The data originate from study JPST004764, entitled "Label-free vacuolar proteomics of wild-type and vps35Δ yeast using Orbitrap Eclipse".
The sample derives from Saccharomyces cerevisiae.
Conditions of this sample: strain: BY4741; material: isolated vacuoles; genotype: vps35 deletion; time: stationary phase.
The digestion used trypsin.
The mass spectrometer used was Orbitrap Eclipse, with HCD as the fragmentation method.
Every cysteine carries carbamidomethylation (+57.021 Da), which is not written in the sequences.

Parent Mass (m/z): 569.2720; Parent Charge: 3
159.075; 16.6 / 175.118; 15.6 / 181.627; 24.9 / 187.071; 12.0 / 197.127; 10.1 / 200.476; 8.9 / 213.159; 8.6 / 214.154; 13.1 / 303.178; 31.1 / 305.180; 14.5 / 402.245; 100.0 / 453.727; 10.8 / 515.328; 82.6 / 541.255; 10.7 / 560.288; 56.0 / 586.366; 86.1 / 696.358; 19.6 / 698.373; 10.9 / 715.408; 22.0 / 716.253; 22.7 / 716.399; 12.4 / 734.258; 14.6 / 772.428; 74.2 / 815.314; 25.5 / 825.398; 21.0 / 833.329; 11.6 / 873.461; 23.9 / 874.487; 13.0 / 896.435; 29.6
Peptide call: EDMKDDVTGEALVQR [99%]
Mods: none
Calculated mass: 1704.7989 Da
Error: -2.7 ppm
Bond coverage: 9 of 14
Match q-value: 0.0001
Protein's organism: Saccharomyces cerevisiae
Neutral mass: 1704.794 Da
Explained peaks:
159.075  TG internal
175.118  y1
187.071  GE internal
213.159  LV internal
303.178  y2
402.245  y3
515.328  y4
586.366  y5
715.408  y6
716.253  b6-H2O
734.258  b6
772.428  y7
815.314  b7-H2O
833.329  b7